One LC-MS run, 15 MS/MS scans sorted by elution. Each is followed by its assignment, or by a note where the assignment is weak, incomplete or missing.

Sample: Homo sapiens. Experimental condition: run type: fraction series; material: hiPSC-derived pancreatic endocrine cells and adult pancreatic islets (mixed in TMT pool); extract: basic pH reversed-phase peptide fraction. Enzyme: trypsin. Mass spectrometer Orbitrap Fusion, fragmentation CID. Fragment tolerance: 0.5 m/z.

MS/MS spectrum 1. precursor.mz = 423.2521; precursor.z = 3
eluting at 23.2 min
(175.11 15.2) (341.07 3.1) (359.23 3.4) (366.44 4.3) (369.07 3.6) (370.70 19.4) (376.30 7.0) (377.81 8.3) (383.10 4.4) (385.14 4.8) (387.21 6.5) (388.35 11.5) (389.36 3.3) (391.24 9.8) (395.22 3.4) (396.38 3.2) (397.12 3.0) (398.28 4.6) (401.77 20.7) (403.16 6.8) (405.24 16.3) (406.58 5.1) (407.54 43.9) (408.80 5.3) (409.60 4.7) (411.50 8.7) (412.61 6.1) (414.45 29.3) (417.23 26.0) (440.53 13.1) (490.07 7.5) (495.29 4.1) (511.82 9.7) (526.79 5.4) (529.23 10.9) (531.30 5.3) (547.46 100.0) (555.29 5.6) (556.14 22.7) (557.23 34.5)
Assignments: -
Sequences that fit: unassigned

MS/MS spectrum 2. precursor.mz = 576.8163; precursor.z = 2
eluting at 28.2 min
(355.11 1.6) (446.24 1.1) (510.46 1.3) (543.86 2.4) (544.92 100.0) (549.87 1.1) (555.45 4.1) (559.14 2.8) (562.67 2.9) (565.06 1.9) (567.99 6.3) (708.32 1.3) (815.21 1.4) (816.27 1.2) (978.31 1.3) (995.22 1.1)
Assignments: 567.99 [precursor-H2O 2+]
Sequences that fit:
1. (+229.16)-SM(+15.99)SSGGILR	0.60
2. another sequence or form	0.40

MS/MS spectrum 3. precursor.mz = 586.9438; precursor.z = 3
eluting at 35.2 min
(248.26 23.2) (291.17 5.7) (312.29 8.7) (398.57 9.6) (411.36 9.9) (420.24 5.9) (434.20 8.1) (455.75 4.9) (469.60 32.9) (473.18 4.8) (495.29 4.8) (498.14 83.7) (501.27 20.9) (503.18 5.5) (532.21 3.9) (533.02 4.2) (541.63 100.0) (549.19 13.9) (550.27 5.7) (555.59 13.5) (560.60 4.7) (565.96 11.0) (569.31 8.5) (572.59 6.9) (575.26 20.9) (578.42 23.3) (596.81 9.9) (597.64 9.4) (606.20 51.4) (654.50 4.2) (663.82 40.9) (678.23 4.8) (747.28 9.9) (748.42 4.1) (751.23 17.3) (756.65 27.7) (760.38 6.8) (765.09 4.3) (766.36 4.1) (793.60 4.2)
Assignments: -
Sequences that fit: no reliable match

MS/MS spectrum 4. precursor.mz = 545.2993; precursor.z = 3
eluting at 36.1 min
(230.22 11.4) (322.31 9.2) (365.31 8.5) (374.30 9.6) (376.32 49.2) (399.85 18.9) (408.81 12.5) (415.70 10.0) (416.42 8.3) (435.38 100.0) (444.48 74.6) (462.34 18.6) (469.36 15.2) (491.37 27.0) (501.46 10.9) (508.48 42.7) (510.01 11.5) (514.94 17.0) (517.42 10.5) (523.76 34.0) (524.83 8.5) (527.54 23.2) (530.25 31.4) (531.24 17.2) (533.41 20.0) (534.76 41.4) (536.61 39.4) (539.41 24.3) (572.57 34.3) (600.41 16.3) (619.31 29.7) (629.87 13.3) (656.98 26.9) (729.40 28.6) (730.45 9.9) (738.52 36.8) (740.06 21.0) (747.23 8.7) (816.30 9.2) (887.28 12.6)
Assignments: -
Sequences that fit: unknown

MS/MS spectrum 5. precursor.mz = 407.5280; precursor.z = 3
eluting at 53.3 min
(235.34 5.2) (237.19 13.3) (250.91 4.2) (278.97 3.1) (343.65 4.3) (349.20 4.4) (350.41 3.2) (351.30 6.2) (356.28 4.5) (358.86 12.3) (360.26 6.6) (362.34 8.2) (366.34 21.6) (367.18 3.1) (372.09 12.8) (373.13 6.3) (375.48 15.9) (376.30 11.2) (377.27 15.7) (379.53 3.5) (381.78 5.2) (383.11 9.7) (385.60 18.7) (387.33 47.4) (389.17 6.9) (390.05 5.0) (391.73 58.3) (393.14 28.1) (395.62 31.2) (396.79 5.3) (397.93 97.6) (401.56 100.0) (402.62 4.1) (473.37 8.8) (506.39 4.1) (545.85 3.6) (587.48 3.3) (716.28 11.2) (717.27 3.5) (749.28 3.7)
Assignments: -
Sequences that fit: unidentified

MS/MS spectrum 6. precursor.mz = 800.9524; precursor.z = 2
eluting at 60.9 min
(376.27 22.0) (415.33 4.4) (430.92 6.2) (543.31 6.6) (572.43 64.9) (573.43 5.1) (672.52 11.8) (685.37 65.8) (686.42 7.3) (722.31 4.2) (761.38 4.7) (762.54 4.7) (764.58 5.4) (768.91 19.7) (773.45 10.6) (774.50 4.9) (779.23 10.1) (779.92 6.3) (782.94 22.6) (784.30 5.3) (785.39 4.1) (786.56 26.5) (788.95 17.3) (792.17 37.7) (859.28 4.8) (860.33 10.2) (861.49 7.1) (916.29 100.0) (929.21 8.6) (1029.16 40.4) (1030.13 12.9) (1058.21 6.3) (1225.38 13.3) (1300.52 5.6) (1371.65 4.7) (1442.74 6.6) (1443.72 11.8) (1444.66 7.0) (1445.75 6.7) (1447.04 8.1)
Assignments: 376.27 [y(1) +K(+229.16)], 572.43 [y(3) +PV], 685.37 [y(4) +I], 929.21 [y(6) +ED], 1300.52 [y(9) +NQE], 415.33 [b(2) +(+229.16)-AN], 543.31 [b(3) +Q], 672.52 [b(4) +E], 916.29 [b(6) +ED], 1029.16 [b(7) +I], 1225.38 [b(9) +PV], 784.30 [b(5)-NH3], 773.45 [a(5)], 792.17 [precursor-H2O 2+], 573.43 [y(3) M+1], 686.42 [y(4) M+1], 1030.13 [b(7) M+1]
Sequences that fit:
1. (+229.16)-ANQEEDIPVK(+229.16)	0.99

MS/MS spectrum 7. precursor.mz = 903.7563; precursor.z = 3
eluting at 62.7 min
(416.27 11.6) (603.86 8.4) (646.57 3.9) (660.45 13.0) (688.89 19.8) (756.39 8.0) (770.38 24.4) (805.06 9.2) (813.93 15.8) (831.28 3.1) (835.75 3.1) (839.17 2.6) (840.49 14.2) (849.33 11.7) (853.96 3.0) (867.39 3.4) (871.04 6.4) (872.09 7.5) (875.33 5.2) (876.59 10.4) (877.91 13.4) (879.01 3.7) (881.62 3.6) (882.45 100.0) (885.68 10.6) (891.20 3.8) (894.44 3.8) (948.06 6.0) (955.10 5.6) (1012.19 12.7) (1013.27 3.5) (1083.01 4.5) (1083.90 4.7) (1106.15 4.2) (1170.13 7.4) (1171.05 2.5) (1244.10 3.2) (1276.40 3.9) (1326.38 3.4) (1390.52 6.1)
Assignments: 955.10 [y(8)], 1012.19 [y(9) +G], 1170.13 [y(11) +SA], 1390.52 [y(13) +GY], 831.28 [b(3) +(+229.16)-K(+229.16)ED], 416.27 [b(3) 2+], 603.86 [b(6) 2+ +SC(+57.02)Q], 660.45 [b(7) 2+ +L], 688.89 [b(8) 2+ +G], 770.38 [b(9) 2+ +Y], 813.93 [b(10) 2+ +S], 849.33 [b(11) 2+ +A], 877.91 [b(12) 2+ +G], 840.49 [b(11)-H2O 2+], 805.06 [b(10)-H2O 2+ or b(10)-NH3 2+], 1013.27 [y(9) M+1], 1171.05 [y(11) M+1]
Sequences that fit:
1. (+229.16)-K(+229.16)EDSC(+57.02)QLGYSAGPC(+57.02)M(+15.99)GMTSR	0.50
2. (+229.16)-K(+229.16)EDSC(+57.02)QLGYSAGPC(+57.02)MGM(+15.99)TSR	0.40
The site of the modification is ambiguous.

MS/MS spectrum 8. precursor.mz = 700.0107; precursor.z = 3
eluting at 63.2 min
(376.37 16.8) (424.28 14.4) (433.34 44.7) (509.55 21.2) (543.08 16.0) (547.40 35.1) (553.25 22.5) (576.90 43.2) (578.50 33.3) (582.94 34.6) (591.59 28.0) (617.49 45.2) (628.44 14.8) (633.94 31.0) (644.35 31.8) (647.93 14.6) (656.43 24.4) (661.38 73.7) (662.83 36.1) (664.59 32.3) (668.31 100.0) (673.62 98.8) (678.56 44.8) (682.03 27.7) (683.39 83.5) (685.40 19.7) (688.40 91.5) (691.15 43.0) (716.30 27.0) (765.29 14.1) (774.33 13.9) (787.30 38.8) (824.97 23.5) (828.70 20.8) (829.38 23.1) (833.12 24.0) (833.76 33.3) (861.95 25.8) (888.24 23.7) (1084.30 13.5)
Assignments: 376.37 [y(1) +K(+229.16)], 433.34 [y(2) +G], 547.40 [y(3) +N], 661.38 [y(4) +N], 774.33 [y(5) +I], 656.43 [y(9) 2+], 716.30 [b(4)], 787.30 [b(5) +A], 888.24 [b(6) +T], 582.94 [b(8) 2+ +M(+15.99)E], 662.83 [b(9) 2+ +C(+57.02)], 833.76 [b(12) 2+ +INN]
Sequences that fit:
1. (+229.16)-EDEIATM(+15.99)EC(+57.02)INNGK(+229.16)	0.99

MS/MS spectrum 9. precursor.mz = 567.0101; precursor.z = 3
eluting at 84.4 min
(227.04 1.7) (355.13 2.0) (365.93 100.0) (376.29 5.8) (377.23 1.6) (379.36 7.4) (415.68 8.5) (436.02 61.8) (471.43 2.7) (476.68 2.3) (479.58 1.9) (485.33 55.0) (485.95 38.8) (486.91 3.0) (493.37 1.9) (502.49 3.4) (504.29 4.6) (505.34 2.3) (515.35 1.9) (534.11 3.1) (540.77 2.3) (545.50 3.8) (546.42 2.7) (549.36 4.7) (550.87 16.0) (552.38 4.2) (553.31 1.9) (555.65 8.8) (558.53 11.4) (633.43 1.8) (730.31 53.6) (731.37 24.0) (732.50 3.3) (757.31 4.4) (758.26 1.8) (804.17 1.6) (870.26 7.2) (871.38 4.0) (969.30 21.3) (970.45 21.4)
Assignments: 376.29 [y(1) +K(+229.16)], 504.29 [y(2) +Q], 730.31 [y(4) +PE], 365.93 [y(4) 2+], 415.68 [y(5) 2+ +V], 757.31 [b(5)], 379.36 [b(5) 2+], 870.26 [b(6) +L], 436.02 [b(6) 2+], 969.30 [b(7) +V], 485.33 [b(7) 2+], 377.23 [y(1) M+1], 731.37 [y(4) M+1], 758.26 [b(5) M+1], 871.38 [b(6) M+1]
Sequences that fit:
1. (+229.16)-AQSQLLVPEQK(+229.16)	0.99

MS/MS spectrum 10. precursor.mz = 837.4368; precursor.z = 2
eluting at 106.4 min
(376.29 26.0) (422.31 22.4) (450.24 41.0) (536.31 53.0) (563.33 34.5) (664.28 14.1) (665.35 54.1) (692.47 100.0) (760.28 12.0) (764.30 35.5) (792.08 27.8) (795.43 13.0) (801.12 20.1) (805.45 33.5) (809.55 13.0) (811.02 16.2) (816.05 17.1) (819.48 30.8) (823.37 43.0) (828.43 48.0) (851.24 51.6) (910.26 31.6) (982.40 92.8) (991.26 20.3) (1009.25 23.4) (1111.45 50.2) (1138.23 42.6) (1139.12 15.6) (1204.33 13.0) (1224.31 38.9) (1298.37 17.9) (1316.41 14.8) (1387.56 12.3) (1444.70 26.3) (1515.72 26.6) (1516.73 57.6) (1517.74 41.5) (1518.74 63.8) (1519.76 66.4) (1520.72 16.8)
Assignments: 376.29 [y(1) +K(+229.16)], 536.31 [y(2) +C(+57.02)], 665.35 [y(3) +E], 764.30 [y(4) +V], 851.24 [y(5) +S], 982.40 [y(6) +M], 1111.45 [y(7) +E], 1224.31 [y(8) +L], 1387.56 [y(9) +Y], 450.24 [b(2) +(+229.16)-GY], 563.33 [b(3) +L], 692.47 [b(4) +E], 823.37 [b(5) +M], 910.26 [b(6) +S], 1009.25 [b(7) +V], 1298.37 [b(9) +EC(+57.02)], 991.26 [b(7)-H2O], 422.31 [a(2)], 664.28 [a(4)], 795.43 [a(5)], 828.43 [precursor-H2O 2+]
Sequences that fit:
1. (+229.16)-GYLEMSVEC(+57.02)K(+229.16)	0.99

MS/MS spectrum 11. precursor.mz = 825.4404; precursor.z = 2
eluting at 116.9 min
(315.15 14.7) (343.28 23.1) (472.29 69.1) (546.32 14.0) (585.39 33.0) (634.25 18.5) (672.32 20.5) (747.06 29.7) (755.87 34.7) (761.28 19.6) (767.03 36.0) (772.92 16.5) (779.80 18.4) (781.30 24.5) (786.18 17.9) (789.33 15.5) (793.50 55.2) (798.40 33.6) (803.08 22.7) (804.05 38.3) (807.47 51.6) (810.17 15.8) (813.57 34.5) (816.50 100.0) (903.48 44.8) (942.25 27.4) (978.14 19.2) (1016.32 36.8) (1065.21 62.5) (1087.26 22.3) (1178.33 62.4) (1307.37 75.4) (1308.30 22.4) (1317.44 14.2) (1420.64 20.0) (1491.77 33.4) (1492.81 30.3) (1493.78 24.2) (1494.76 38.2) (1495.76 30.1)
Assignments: 634.25 [y(6)], 747.06 [y(7) +L], 978.14 [y(9) +C(+57.02)A], 1065.21 [y(10) +S], 1178.33 [y(11) +I], 1307.37 [y(12) +E], 343.28 [b(1) +(+229.16)-I], 472.29 [b(2) +E], 585.39 [b(3) +I], 672.32 [b(4) +S], 903.48 [b(6) +C(+57.02)A], 1016.32 [b(7) +L], 1087.26 [b(8) +A], 1317.44 [b(10) +TE], 315.15 [a(1)], 816.50 [precursor-H2O 2+], 1308.30 [y(12) M+1]
Sequences that fit:
1. (+229.16)-IEISC(+57.02)ALATEASR	0.99

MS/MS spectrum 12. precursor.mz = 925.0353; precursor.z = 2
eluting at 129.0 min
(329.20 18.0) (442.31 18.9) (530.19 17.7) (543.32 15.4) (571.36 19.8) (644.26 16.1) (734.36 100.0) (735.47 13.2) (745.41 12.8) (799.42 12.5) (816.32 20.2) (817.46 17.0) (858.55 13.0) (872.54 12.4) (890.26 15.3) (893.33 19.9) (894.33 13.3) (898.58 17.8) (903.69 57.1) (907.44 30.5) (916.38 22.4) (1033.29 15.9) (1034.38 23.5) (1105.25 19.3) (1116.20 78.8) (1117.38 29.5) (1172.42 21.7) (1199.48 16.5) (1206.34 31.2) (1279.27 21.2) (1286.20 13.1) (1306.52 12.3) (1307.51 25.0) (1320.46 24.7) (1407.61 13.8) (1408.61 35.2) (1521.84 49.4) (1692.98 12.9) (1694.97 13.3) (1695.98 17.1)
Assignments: 1033.29 [y(10)], 1306.52 [y(13) +TTA], 1407.61 [y(14) +T], 329.20 [b(1) +(+229.16)-V], 442.31 [b(2) +L], 543.32 [b(3) +T], 644.26 [b(4) +T], 745.41 [b(5) +T], 816.32 [b(6) +A]
Sequences that fit:
1. (+229.16)-VLTTTALSTVSSGVQR	0.90

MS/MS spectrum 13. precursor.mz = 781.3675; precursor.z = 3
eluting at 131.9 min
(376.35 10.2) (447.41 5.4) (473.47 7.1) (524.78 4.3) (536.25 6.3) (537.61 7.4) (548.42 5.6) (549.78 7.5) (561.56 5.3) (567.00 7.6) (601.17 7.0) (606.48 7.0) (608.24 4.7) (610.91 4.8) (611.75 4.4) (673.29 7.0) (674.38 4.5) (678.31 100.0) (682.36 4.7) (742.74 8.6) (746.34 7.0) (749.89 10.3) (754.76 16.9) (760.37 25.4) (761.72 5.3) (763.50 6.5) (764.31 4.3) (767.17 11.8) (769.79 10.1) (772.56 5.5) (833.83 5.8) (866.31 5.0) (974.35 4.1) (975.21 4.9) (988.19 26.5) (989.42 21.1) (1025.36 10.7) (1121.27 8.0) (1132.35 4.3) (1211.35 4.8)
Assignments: 673.29 [y(6)], 678.31 [y(12) 2+], 742.74 [y(13) 2+ +E], 988.19 [b(7)], 760.37 [a(5)]
Sequences that fit:
1. (+229.16)-LDENSAEPGPWEDPGTGWR	0.60
2. another sequence or form	0.40

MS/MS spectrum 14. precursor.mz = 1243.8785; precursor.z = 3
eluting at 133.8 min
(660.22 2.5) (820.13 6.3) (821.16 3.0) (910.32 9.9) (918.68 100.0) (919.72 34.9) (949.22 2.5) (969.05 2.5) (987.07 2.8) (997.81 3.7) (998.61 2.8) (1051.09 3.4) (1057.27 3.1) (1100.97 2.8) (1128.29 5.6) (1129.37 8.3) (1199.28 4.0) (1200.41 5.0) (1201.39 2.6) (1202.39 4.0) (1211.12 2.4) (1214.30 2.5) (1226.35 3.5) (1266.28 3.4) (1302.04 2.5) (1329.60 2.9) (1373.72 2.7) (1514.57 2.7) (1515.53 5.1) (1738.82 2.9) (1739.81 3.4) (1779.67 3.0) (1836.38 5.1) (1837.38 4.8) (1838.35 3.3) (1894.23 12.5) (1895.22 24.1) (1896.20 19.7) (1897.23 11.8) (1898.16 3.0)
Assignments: 660.22 [y(6)], 820.13 [y(7) +C(+57.02)], 949.22 [y(8) +E], 1266.28 [y(11) +SET], 918.68 [y(17) 2+], 1057.27 [b(8)], 1199.28 [b(10) +AA]
Sequences that fit:
1. (+229.16)-LQSLDLSAAAEM(+15.99)TC(+57.02)GTPPGASC(+57.02)SETEC(+57.02)GGPNC(+57.02)R	0.90

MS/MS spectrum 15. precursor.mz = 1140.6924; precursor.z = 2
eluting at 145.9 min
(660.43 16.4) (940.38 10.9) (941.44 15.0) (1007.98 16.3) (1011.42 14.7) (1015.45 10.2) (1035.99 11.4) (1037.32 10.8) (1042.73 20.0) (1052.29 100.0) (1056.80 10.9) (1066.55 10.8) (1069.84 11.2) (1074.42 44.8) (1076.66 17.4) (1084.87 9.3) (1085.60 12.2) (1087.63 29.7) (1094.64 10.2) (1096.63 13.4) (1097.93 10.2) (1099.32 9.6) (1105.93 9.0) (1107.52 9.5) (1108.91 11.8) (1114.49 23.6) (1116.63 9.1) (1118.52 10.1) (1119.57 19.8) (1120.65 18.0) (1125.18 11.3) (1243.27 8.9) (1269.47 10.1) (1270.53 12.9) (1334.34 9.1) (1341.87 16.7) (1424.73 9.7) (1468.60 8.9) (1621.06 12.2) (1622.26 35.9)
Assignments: 1424.73 [y(13)], 1621.06 [y(15) +PV], 660.43 [b(4)], 1085.60 [b(9)]
Sequences that fit:
1. (+229.16)-EMGLPVGTAAIAPIIAAVK(+229.16)	0.90